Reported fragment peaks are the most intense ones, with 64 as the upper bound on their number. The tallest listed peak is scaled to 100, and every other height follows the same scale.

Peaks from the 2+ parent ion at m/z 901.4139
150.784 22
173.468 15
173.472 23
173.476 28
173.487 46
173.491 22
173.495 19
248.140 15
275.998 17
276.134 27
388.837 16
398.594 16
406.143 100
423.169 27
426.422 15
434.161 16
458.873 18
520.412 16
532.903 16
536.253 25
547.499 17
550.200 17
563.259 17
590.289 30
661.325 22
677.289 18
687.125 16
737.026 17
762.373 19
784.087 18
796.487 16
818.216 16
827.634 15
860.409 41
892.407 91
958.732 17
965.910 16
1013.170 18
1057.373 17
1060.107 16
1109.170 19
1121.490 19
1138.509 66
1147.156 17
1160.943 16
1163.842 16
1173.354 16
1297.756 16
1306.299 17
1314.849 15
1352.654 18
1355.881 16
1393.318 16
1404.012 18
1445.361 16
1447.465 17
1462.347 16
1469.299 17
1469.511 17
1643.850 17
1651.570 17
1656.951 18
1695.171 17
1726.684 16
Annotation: 248.140 is a2, 276.134 is b2, 406.143 is b3-NH3, 423.169 is b3, 536.253 is b4, 590.289 is y7, 661.325 is y8, 762.373 is y9, 892.407 is precursor-H2O++, 1121.490 is y13-NH3, 1138.509 is y13
Rank 1: QFM(ox)IQGGDFTAGNGTGGK 90%
Modified residues: oxidation on M3
Chemical formula: C76H116N22O27S
Share of listed intensity explained: 31%
Bonds covered: 7 of 17
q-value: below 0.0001
Observed mass: 1800.813 Da
Stretches of unproven order: Q1-F2, G6-F9, G12-K18

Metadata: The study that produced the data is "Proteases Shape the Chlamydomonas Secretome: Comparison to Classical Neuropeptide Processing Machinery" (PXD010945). The sample was taken from Chlamydomonas reinhardtii. The sample: material: soluble secretome of mating gametes; extract: SDS-PAGE gel slice, tryptic digest. The proteins had been digested by trypsin. Mass spectrometer: Orbitrap Fusion.